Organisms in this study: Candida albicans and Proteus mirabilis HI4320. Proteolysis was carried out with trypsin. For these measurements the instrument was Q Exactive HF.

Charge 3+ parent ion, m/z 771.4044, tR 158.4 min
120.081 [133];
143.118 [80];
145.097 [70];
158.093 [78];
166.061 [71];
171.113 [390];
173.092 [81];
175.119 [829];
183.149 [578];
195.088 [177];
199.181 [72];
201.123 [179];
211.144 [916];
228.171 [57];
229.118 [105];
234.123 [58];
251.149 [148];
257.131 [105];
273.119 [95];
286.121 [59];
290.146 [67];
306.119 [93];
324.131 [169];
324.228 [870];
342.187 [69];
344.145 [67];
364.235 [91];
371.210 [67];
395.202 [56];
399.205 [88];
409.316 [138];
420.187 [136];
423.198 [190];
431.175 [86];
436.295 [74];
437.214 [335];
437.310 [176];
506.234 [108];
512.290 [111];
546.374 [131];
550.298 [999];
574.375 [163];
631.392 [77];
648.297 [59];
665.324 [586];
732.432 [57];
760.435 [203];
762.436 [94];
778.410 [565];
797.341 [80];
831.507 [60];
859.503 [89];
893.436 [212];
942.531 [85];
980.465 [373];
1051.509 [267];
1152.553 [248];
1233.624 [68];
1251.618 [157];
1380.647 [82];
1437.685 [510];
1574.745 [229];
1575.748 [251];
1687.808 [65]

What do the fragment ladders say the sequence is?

Given a precursor m/z of 771.4044 and a charge of 3+, the neutral mass equals 2311.191 Da.

y ions in order from the C-terminus, measured from water plus a proton (19.018):
y1 175.119: +156.101 = R
y2 290.146: +115.027 = D
y3 437.214: +147.068 = F
y4 550.298: +113.084 = L/I
y5 665.324: +115.026 = D
y6 778.410: +113.086 = L/I
y7 893.436: +115.026 = D
y8 980.465: +87.029 = S
y9 1051.509: +71.044 = A
y10 1152.553: +101.044 = T
y11 1251.618: +99.065 = V
y(n) 1437.685: +186.067 = a mass that would fit W, or A + D, or E + G
y(n) 1574.745: +137.060 = H
Remainder from the last y ion to MH+: 737.45 = a gap that this step does not resolve

b ladder from the N-terminus, baseline proton = 1.007:
b2 171.113: +170.106 = a mass that would fit A + V, or G + L/I
b4 399.205: +228.092 = a mass that would fit D + L/I, or E + V, or M + P, or N + N
b5 512.290: +113.085 = L/I

Between the cleavages of b 512.290 and y 1574.745, by the precursor mass: 226.17 = maybe L/I + L/I

Sequence with mass gaps: (170.106 Da)(228.092 Da)L(226.17 Da)H(186.067 Da)VTASDLDLFDR. L is written for L/I.

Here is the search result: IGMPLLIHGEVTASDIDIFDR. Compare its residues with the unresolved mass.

IG accounts for the 170.106 gap (calc. 170.106).
MP accounts for the 228.092 gap (calc. 228.093).
LI accounts for the 226.17 gap (calc. 226.168).
GE accounts for the 186.067 gap (calc. 186.064).
Whole peptide: calculated 2311.188 Da, measured 2311.191.

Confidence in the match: very strong
Peak assignments: 175.119 [y1], 290.146 [y2], 437.214 [y3], 550.298 [y4], 665.324 [y5], 778.410 [y6], 893.436 [y7], 980.465 [y8], 1051.509 [y9], 1152.553 [y10], 1251.618 [y11], 1437.685 [y13], 1574.745 [y14], 171.113 [b2], 399.205 [b4], 512.290 [b5], 158.093 [y1-17], 273.119 [y2-17], 420.187 [y3-17], 648.297 [y5-17], 143.118 [a2], 371.210 [a4], 145.097 [internal TA-28], 173.092 [internal TA], 183.149 [internal PL-28], 195.088 [internal HG], 201.123 [internal VT], 211.144 [internal PL], 229.118 [internal EV], 251.149 [internal IH], 286.121 [internal GMP], 306.119 [internal HGE-18], 324.131 [internal HGE], 324.228 [internal PLL], 342.187 [internal MPL], 344.145 [internal DID], 364.235 [internal LIH], 423.198 [internal HGEV], 431.175 [internal SDID], 437.310 [internal PLLI], 574.375 [internal PLLIH], 631.392 [internal PLLIHG], 120.081 [imm F], 1575.748 [y14+i]